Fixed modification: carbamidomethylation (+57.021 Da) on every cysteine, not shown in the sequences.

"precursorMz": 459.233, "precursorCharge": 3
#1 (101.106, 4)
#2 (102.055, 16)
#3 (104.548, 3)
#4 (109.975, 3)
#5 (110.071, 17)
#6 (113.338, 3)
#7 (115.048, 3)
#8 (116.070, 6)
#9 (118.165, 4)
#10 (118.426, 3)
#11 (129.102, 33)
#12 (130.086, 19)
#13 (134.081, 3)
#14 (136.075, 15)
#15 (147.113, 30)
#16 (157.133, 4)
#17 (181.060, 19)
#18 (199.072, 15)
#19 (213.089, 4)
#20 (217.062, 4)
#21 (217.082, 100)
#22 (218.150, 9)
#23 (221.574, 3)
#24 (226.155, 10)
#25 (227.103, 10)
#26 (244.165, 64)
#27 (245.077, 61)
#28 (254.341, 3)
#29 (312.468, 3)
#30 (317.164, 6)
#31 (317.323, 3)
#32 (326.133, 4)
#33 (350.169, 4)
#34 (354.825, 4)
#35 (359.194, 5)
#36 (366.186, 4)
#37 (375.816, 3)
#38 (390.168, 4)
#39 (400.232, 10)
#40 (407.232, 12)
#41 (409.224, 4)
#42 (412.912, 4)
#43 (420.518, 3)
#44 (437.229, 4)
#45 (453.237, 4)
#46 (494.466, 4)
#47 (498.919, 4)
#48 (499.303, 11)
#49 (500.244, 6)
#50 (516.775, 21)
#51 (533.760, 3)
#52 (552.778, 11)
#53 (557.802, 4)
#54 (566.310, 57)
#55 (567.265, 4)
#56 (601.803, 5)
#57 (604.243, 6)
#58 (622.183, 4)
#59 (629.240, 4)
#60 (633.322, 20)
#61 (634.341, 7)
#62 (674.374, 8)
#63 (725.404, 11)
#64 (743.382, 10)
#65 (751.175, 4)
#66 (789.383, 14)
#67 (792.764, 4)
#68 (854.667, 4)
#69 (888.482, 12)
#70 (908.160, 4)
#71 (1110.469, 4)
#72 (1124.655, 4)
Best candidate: DEVDRKPEYPK
P(correct): 99%
Could also be: -
Modifications: none; Chemical formula: C60H94N16O21; Backbone bonds with an ion: 6 of 10; Order not shown by the fragments: D1-E2, D4-K6, P7-E8
Explained peaks: 101.106 = imm(K) | 102.055 = imm(E) | 129.102 = y1-H2O | 130.086 = y1-NH3 | 136.075 = imm(Y) | 147.113 = y1 | 217.082 = a2 | 226.155 = y2-H2O | 227.103 = internal PE | 244.165 = y2 | 245.077 = b2 | 317.164 = y5^2+ | 326.133 = b3-H2O | 390.168 = internal PEY | 400.232 = internal DRK | 407.232 = y3 | 500.244 = internal EVDR | 516.775 = y8^2+ | 557.802 = y9-NH3^2+ | 566.310 = y9^2+ | 633.322 = y5

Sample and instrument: Origin (species): Homo sapiens. Peptides were generated by digestion with trypsin. Fragmentation type: HCD.